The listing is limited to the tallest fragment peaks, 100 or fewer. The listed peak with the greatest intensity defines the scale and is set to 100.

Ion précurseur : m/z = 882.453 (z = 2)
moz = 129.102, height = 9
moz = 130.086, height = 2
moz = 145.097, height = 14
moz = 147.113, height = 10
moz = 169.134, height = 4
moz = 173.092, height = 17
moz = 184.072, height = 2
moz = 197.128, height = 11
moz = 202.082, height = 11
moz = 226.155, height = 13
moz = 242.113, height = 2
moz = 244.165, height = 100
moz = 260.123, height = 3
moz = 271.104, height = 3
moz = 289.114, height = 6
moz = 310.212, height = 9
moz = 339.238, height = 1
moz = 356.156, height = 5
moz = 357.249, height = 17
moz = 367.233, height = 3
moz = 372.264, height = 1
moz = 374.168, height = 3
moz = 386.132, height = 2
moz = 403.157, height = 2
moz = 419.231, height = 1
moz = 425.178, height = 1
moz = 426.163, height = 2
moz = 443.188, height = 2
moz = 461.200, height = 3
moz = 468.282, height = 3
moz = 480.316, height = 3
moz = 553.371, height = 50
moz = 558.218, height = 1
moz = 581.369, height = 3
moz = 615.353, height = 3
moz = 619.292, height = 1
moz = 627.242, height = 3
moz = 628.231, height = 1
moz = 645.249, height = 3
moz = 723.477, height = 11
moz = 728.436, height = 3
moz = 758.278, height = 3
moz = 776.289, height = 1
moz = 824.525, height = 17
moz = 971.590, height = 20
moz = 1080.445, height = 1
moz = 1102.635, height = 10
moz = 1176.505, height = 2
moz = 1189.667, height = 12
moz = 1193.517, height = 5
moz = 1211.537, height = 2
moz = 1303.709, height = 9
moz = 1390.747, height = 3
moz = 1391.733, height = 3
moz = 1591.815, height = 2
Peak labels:
244.165 → y2
553.371 → y5
971.590 → y9
173.092 → b2
824.525 → y8
357.249 → y3
145.097 → a2
226.155 → y2-H2O
1189.667 → y11
202.082 → internal-SN
723.477 → y7
197.128 → internal-PV
1102.635 → y10
147.113 → y1
129.102 → y1-H2O
310.212 → internal-LPV
1303.709 → y12
289.114 → internal-SNS
1193.517 → b12-H2O
356.156 → b4-H2O
169.134 → internal-PV-CO
1390.747 → y13
461.200 → b5
367.233 → internal-GLPV
260.123 → b3
374.168 → b4
645.249 → b7-NH3
271.104 → internal-SNS-H2O
403.157 → internal-SNSN
242.113 → b3-H2O
443.188 → b5-H2O
130.086 → y1-NH3
1211.537 → b12
184.072 → internal-SN-H2O
1591.815 → y15
419.231 → internal-FTGL
339.238 → y3-H2O
558.218 → b6-NH3
1080.445 → b11-H2O
776.289 → b8-NH3
Matches:
1. TASNSNSMFTGLPVIPK | 99%
Chemical formula: C77H126N20O25S
Calculated monoisotopic mass: 1762.8924 Da
Intensity explained: 92%
Bond coverage: 13 of 16
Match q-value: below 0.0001
Observed mass: 1762.891 Da
Order taken from the database: T1-A2, G11-L12, P13-V14

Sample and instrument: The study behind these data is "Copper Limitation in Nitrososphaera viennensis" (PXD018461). Organism of origin: Nitrososphaera viennensis EN76. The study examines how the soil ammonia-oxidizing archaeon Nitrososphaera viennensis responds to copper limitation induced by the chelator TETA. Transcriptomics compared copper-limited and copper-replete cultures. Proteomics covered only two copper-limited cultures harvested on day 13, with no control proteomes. Sample details: strain: EN76; material: cells; treatment: copper limitation (TETA chelator); time: 13 days; extract: TRIzol protein extract. Proteolysis was carried out with trypsin. The peptides were measured on Q Exactive Plus. Charge deconvolution was applied to those fragments whose charge was readable.